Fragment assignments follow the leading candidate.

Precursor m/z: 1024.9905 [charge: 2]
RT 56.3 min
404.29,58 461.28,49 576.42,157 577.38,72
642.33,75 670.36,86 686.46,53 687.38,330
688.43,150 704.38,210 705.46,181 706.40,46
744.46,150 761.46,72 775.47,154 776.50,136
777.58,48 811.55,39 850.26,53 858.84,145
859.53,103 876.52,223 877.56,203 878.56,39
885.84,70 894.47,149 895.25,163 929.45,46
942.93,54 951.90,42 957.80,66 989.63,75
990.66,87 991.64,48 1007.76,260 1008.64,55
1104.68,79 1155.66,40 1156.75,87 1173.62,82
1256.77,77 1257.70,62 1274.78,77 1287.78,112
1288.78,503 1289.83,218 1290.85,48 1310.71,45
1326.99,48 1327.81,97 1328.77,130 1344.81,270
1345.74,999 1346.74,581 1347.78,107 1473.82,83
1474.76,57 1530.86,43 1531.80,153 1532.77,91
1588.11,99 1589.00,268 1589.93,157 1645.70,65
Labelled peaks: y4 at 404.29 | y6 +GD at 576.42 | y8 +AQ at 775.47 | y9 +T at 876.52 | y10 +L at 989.63 | y11 +N[Deamidated] at 1104.68 | y13 +PS at 1288.78 | y14 +G at 1345.74 | y15 +W at 1531.80 | y16 +G at 1589.00 | y18^2+ +AQ at 894.47 | b4 at 461.28 | b7 +GWG at 761.46 | b11 at 1173.62 | b12 +T at 1274.78 | b14 +AQ at 1473.82 | b15 +G at 1530.86 | b16 +D at 1645.70 | b6-17 at 687.38 | b7-17 at 744.46 | b11-18 at 1155.66 | b12-18 at 1256.77 | b6 or y7 at 704.38 | y14-18 or b13-18 at 1327.81 | y14-17 or b13-17 at 1328.77 | y6 M+1 at 577.38 | b6-17 M+1 at 688.43 | y13 M+1 at 1289.83 | y14 M+1 at 1346.74 | b14 M+1 at 1474.76 | y15 M+1 at 1532.77 | y16 M+1 at 1589.93
Ranked matches:
* FNAQGWGPSN[Deamidated]LTAQGDSAVK, 0.65
* FNAQGWGPSNLTAQ[Deamidated]GDSAVK, 0.20
The fragments leave the site open.
From protein: Arabinogalactan oligomer / maltooligosaccharide transport system substrate-binding protein (SAMN02745229_03142, A0A1M6BE07)
Observed mass: 2047.966 Da

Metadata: Conditions of this sample: medium: YCFA medium. Digestion enzyme: trypsin. Peptide fragmentation: CID. Fragment masses are of low resolution, good to about 0.5 m/z.